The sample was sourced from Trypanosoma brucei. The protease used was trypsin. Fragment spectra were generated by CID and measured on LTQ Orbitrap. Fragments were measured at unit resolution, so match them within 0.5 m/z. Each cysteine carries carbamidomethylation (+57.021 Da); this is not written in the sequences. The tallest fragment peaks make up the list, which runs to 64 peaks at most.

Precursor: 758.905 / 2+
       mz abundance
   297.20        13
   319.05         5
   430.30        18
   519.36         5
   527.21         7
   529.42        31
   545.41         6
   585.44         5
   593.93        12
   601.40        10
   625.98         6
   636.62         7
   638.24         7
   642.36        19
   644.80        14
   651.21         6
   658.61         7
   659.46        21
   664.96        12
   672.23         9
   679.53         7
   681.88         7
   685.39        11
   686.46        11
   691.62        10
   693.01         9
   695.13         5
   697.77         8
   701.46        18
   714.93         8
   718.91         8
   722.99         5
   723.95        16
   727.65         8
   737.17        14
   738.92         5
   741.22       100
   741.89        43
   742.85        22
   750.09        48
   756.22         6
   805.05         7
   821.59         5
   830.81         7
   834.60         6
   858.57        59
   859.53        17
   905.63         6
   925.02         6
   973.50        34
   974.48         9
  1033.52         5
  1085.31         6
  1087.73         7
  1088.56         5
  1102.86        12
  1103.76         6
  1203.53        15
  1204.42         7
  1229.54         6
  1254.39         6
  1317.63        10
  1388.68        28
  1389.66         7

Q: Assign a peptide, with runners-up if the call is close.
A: KANTEDVTEVGVVR
Confidence in the match: 99%

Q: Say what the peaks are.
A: y4 430.30 | y5 529.42 | y6 658.61 | y8 858.57 | y9 973.50 | y10 1102.86 | y11 1203.53 | y12 1317.63 | y13 1388.68 | y13^2 695.13 | b10 1087.73 | b13^2 672.23 | b3-NH3 297.20 | b5-NH3 527.21 | b6-NH3 642.36 | b6 or y12^2 659.46 | p-H2O^2 750.09 | y9+i 974.48 | b10+i 1088.56 | y10+i 1103.76 | y11+i 1204.42 | y13+i 1389.66